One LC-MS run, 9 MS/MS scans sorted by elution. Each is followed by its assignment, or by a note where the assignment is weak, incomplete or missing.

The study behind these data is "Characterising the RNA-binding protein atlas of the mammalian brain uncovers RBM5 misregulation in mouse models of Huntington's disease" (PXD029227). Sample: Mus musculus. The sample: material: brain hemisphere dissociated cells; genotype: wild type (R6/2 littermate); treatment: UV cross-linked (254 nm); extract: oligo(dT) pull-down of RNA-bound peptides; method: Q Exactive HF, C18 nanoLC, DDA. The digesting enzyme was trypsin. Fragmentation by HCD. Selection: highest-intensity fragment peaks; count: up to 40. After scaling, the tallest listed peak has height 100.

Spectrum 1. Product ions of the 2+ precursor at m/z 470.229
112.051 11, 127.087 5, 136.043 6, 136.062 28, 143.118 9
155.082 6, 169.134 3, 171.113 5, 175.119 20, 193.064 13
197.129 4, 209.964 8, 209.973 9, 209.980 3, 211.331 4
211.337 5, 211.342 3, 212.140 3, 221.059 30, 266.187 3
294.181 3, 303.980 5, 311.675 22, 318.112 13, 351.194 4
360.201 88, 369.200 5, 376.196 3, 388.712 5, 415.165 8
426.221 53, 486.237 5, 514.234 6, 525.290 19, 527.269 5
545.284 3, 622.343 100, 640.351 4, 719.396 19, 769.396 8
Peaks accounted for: 175.119 = y1, 369.200 = y3, 426.221 = y4, 525.290 = y5, 622.343 = y6, 311.675 = y6++, 719.396 = y7, 360.201 = y7++, 388.712 = y8++, 221.059 = b2, 318.112 = b3, 415.165 = b4, 514.234 = b5, 136.043 = a1, 193.064 = a2, 486.237 = a5, 127.087 = GP-CO internal, 155.082 = GP internal, 169.134 = PV-CO internal, 197.129 = PV internal, 294.181 = PPV internal, 545.284 = PPVGGH internal
Top candidate: M(+31.99)GPPVGGHR
Confidence: 90%
Formula: C38H62N14O12S; Intensity explained: 78%; Backbone bonds with an ion: 7 of 8; Protein: Heterogeneous nuclear ribonucleoprotein L (Hnrnpl, Q8R081); Position in protein: 342-350

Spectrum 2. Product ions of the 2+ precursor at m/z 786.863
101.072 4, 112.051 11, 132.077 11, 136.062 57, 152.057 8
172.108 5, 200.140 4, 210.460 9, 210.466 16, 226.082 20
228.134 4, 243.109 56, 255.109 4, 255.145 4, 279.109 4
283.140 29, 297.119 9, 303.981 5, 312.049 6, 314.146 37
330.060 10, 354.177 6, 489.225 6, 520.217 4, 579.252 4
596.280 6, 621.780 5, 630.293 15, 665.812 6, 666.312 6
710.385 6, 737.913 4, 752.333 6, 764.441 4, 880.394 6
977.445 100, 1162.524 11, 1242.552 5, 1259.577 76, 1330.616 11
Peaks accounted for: 752.333 = y6, 880.394 = y8, 977.445 = y9, 489.225 = y9++, 1162.524 = y11, 1259.577 = y12, 630.293 = y12++, 1330.616 = y13, 665.812 = y13++, 243.109 = b2, 314.146 = b3, 596.280 = b6, 520.217 = y4-NH3, 1242.552 = y12-NH3, 621.780 = y12-NH3++, 226.082 = b2-NH3, 297.119 = b3-NH3, 579.252 = b6-NH3, 283.140 = PGQ internal, 354.177 = QAPG internal, 101.072 = immonium Q, 666.312 = y13++ 13C
Top candidate: NQAPGQPGASQW(+31.99)GSR
Confidence: 35%

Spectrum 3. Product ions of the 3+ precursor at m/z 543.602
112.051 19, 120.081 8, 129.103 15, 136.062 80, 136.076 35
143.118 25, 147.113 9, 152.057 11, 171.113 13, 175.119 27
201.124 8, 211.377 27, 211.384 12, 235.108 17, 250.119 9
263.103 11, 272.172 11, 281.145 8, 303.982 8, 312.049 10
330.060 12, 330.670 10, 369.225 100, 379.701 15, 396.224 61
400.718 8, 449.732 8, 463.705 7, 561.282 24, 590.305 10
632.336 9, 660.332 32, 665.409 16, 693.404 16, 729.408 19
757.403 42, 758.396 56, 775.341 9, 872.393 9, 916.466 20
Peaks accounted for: 175.119 = y1, 272.172 = y2, 369.225 = y3, 775.341 = y7, 872.393 = y8, 561.282 = b5, 281.145 = b5++, 757.403 = b7, 693.404 = b7-CH4SO, 729.408 = a7
Top candidate: RLM(+15.99)SGPVPPSAC(+47.98)PPR
Confidence: 35%

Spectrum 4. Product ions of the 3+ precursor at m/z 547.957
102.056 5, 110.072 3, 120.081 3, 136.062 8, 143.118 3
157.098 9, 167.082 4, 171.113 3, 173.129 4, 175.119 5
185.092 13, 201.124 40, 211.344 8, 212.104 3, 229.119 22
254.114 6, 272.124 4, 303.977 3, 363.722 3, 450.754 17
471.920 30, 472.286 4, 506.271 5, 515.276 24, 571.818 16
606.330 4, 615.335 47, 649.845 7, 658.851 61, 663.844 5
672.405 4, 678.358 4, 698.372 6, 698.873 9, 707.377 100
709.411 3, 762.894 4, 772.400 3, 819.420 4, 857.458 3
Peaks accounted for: 175.119 = y1, 363.722 = y7++, 450.754 = y9++, 515.276 = y10++, 571.818 = y11++, 615.335 = y12++, 658.851 = y13++, 707.377 = y14++, 471.920 = y14+++, 229.119 = b2, 709.411 = y7-NH3, 506.271 = y10-H2O++, 606.330 = y12-H2O++, 649.845 = y13-H2O++, 698.372 = y14-H2O++, 762.894 = y15-H2O++, 201.124 = a2, 143.118 = GL-CO internal, 157.098 = PS-CO internal, 167.082 = PS-H2O internal, 171.113 = GL internal, 185.092 = PS internal, 254.114 = PSS-H2O internal, 272.124 = PSS internal, 102.056 = immonium E, 698.873 = y14-H2O++ 13C
Top candidate: VEPSSLESSPGLGR(+14.02)GR
Confidence: 80%

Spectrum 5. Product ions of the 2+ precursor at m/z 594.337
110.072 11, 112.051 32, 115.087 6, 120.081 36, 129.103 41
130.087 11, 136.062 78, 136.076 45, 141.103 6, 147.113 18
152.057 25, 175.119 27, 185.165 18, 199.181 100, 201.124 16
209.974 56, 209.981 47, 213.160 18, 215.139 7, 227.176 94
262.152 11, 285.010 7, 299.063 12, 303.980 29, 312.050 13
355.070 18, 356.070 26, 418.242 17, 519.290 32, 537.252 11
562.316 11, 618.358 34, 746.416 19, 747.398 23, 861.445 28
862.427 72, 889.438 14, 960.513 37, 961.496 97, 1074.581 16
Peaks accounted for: 175.119 = y1, 262.152 = y2, 418.242 = y4, 519.290 = y5, 618.358 = y6, 747.398 = y7, 862.427 = y8, 961.496 = y9, 1074.581 = y10, 227.176 = b2, 199.181 = a2, 185.165 = LV-CO internal, 201.124 = VT internal, 213.160 = LV internal
Top candidate: ILVDQ(+0.98)VTGVSR
Confidence: 95%
Formula: C51H90N14O18; Intensity explained: 47%; Backbone bonds with an ion: 9 of 10; Protein: ELAV-like protein 4 (Elavl4, Q61701); Position in protein: 168-178

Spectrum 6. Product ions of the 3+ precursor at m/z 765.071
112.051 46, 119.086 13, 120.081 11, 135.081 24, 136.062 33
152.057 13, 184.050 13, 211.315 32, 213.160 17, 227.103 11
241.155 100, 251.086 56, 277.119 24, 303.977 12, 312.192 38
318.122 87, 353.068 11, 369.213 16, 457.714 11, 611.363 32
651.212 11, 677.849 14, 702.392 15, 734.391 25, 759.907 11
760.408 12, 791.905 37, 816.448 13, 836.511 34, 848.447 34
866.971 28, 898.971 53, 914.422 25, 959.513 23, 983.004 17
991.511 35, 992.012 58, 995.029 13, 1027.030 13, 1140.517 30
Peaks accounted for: 611.363 = y5, 836.511 = y7, 677.849 = y12++, 734.391 = y13++, 791.905 = y14++, 848.447 = y15++, 898.971 = y16++, 991.511 = y18++, 1027.030 = y19++, 241.155 = b2, 312.192 = b3, 369.213 = b4, 702.392 = y13-CH4SO++, 759.907 = y14-CH4SO++, 816.448 = y15-CH4SO++, 866.971 = y16-CH4SO++, 959.513 = y18-CH4SO++, 983.004 = y18-NH3++, 995.029 = y19-CH4SO++, 213.160 = a2, 227.103 = EP internal, 760.408 = y14-CH4SO++ 13C, 992.012 = y18++ 13C
Top candidate: (+27.99)-VLAGQTLDINM(+15.99)AGEPKPNRPK
Confidence: 85%
Formula: C98H165N29O32S; Intensity explained: 59%; Backbone bonds with an ion: 10 of 20; Protein: RNA-binding protein Raly (Raly, Q64012); Position in protein: 79-99

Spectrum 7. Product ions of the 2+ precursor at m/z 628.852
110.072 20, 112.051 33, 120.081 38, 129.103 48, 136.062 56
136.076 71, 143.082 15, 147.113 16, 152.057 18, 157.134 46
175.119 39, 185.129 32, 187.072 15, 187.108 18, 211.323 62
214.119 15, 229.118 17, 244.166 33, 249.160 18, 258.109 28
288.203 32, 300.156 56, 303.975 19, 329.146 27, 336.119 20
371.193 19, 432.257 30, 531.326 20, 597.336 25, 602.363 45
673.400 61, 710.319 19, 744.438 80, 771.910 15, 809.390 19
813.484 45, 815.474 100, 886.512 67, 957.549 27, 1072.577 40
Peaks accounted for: 175.119 = y1, 432.257 = y4, 531.326 = y5, 602.363 = y6, 673.400 = y7, 744.438 = y8, 815.474 = y9, 886.512 = y10, 957.549 = y11, 1072.577 = y12, 185.129 = b2, 300.156 = b3, 371.193 = b4, 157.134 = a2, 143.082 = AA internal, 187.072 = DA internal, 214.119 = AAA internal, 229.118 = LD internal, 258.109 = DAA internal, 329.146 = DAAA internal
Top candidate: ALDAAAAAAVGLSR
Confidence: 99%
Formula: C53H93N17O18; Intensity explained: 56%; Backbone bonds with an ion: 10 of 13; Protein: Putative RNA-binding protein 15B (Rbm15b, Q6PHZ5); Position in protein: 283-296

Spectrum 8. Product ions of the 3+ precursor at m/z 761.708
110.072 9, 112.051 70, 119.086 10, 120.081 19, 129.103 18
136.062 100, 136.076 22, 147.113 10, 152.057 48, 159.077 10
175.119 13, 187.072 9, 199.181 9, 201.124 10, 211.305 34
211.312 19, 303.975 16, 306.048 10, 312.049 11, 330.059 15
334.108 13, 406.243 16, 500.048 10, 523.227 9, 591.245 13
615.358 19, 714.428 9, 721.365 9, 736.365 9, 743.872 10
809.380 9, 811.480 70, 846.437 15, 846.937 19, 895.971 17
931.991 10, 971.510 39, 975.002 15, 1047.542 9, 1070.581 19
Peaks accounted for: 175.119 = y1, 615.358 = y6, 714.428 = y7, 811.480 = y8, 406.243 = y8++, 971.510 = y9, 1070.581 = y10, 846.437 = y16++, 895.971 = y17++, 975.002 = y19++, 187.072 = b2, 334.108 = b3, 591.245 = b6, 159.077 = a2, 110.072 = immonium H, 846.937 = y16++ 13C
Top candidate: DAM(+15.99)SAVVGDHNVVC(+57.02)PVAQLAGR with an M+1 precursor
Confidence: 90%
Formula: C94H156N30O32S2; Intensity explained: 38%; Backbone bonds with an ion: 10 of 21; Protein: Acetylcholinesterase (Ache, P21836); Position in protein: 427-448

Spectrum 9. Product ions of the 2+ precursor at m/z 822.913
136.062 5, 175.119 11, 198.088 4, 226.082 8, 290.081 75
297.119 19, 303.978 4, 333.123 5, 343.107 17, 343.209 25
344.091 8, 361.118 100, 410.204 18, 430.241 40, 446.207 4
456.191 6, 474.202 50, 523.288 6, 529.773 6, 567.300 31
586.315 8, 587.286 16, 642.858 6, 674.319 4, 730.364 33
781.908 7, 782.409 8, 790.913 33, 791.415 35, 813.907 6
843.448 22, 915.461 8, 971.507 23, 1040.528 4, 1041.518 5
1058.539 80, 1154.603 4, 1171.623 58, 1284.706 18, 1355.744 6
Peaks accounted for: 175.119 = y1, 343.209 = y3, 430.241 = y4, 567.300 = y5, 730.364 = y6, 843.448 = y7, 971.507 = y8, 1058.539 = y9, 529.773 = y9++, 1171.623 = y10, 586.315 = y10++, 1284.706 = y11, 642.858 = y11++, 1355.744 = y12, 290.081 = b2, 361.118 = b3, 474.202 = b4, 587.286 = b5, 674.319 = b6, 915.461 = b8, 1040.528 = y9-H2O, 1041.518 = y9-NH3, 1154.603 = y10-NH3, 226.082 = b2-CH4SO, 297.119 = b3-CH4SO, 343.107 = b3-H2O, 344.091 = b3-NH3, 410.204 = b4-CH4SO, 456.191 = b4-H2O, 523.288 = b5-CH4SO, 333.123 = a3, 446.207 = a4, 790.913 = prec-CH4SO++, 813.907 = prec-H2O++, 791.415 = prec-CH4SO++ 13C
Top candidate: (+27.99)-NM(+15.99)ALLSQLYHSPAR
Confidence: 90%
Formula: C71H113N21O22S; Intensity explained: 97%; Backbone bonds with an ion: 11 of 13; Protein: ELAV-like protein 1 (Elavl1, P70372); Position in protein: 192-205